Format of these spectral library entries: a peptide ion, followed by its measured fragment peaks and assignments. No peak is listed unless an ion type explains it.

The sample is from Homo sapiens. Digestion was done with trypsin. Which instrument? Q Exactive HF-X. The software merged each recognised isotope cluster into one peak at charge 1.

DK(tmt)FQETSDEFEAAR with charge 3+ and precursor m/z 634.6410
473.294/100 b2, 120.081/97 Imm-F, 230.171/63 whole tag, 175.119/32 y1, 722.349/25 y6, 620.362/25 b3, 317.194/22 y3, 593.306/21 y5, 1025.457/17 y9, 101.071/14 Imm-Q
446.237/13 y4, 592.367/13 a3, 748.421/12 b4, 276.135/11 internal FQ, 445.298/10 a2, 1154.500/10 y10, 924.408/10 y8, 158.093/9 y1-NH3, 102.055/9 Imm-E, 258.108/8 internal QE
704.338/8 y6-H2O, 277.119/7 internal EF, 837.376/7 y7, 229.130/7 y2-NH3, 332.110/6 internal SDE, 300.168/6 y3-NH3, 246.157/6 y2, 505.336/5 internal K(tmt)F, 245.078/5 internal DE, 1136.489/5 y10-H2O
877.465/5 b5, 720.428/5 a4, 203.067/4 internal SD, 112.087/4 Imm-R-NH3, 230.114/3 internal QE-CO
Estimated probability: 99%

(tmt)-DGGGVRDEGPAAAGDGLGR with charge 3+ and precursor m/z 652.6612
402.247/100 y4, 230.171/63 whole tag, 175.119/37 y1, 886.460/26 b7, 987.508/24 a8, 1240.615/21 b11, 645.331/21 y7, 1015.503/20 b8, 516.264/19 b4, 716.371/19 y8
1055.499/18 b9-NH3, 158.093/17 y1-NH3, 345.198/16 b1, 869.435/16 b7-NH3, 215.114/15 y2-NH3, 574.296/14 y6, 942.486/14 y11 13C, 102.055/12 Imm-E, 941.483/11 y11, 615.331/10 b5
112.087/10 Imm-R-NH3, 1440.714/9 y15, 1072.524/9 b9, 1070.525/9 y12, 787.409/9 y9, 1212.620/8 a11, 884.462/8 y10, 771.435/7 b6, 226.119/6 internal GPA
Estimated probability: 99%

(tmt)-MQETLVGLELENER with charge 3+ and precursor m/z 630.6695
230.171/100 whole tag, 719.361/31 b4, 959.482/21 y8, 618.312/20 b3, 175.120/15 y1, 660.333/15 y5, 789.377/12 y6, 418.206/9 y3, 361.212/8 b1, 547.249/7 y4
489.271/7 b2, 832.445/7 b5, 102.055/5 Imm-E, 804.452/5 a5, 691.366/5 a4, 1058.553/5 y9, 814.436/3 b5-H2O, 304.163/3 y2, 158.093/3 y1-NH3, 931.515/3 b6
287.136/3 y2-NH3, 300.156/2 internal GLE, 902.462/2 y7
Estimated probability: 90%

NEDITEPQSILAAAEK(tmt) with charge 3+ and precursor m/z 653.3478
230.171/100 whole tag, 376.277/68 y1, 576.357/48 y3, 505.319/46 y2, 647.394/41 y4, 244.094/38 b2, 359.121/37 b3, 718.432/34 y5, 216.099/20 a2, 831.513/15 y6
102.055/13 Imm-E
Estimated probability: 99%